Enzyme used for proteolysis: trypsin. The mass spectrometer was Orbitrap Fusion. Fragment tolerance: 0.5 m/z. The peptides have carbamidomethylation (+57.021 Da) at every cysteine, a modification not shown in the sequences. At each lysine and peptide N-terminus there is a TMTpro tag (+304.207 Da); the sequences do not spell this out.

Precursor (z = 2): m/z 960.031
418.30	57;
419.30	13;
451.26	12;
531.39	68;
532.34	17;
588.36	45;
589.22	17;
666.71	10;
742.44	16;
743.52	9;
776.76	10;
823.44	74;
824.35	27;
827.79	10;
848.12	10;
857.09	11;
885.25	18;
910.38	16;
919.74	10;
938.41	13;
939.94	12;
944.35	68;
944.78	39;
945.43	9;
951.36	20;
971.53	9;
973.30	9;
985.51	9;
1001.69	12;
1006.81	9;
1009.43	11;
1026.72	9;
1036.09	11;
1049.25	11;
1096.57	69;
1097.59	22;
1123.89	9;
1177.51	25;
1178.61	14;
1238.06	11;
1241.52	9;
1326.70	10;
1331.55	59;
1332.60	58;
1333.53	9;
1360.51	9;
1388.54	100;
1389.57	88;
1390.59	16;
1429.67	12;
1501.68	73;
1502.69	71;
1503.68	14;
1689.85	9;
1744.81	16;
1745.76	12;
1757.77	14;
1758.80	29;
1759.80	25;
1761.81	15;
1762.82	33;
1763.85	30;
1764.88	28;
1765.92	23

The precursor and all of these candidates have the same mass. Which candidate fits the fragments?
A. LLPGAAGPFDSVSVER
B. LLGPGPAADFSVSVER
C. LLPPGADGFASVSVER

Final answer: B, LLGPGPAADFSVSVER.

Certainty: 0.99
Assigned peaks: {"b1+": 418.30, "b1+ isotope": 419.30, "b2+": 531.39, "b2+ isotope": 532.34, "b3+": 588.36, "b5+": 742.44, "b5+ isotope": 743.52, "y7+": 823.44, "y7+ isotope": 824.35, "b7+": 910.38, "y8+": 938.41, "y9+": 1009.43, "b9+": 1096.57, "b9+ isotope": 1097.59, "y11+": 1177.51, "y11+ isotope": 1178.61, "y13+": 1331.55, "y13+ isotope": 1332.60, "y14+": 1388.54, "y14+ isotope": 1389.57, "b12+": 1429.67, "y15+": 1501.68, "y15+ isotope": 1502.69, "b15+": 1744.81, "b15+ isotope": 1745.76}